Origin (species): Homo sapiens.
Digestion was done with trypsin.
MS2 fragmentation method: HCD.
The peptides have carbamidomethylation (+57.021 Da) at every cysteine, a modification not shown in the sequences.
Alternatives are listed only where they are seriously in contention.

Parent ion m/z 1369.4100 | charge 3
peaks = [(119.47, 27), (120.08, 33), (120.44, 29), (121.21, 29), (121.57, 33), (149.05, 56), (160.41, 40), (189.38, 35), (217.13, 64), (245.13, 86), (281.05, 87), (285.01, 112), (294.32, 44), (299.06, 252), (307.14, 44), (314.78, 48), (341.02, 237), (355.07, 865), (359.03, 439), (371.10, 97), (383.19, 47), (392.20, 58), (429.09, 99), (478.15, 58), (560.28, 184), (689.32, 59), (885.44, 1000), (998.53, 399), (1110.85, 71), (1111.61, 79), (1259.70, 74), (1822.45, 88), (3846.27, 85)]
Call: QDLDAVTLWAYALGATVLISAAPFFVLFLIPVESNSPR with an M+1 precursor
How sure: 0.60
Ion assignments: y5 560.28 | y6 689.32 | y8 885.44 | y9 998.53 | y10 1111.61 | internal-PFF 392.20 | F immonium 120.08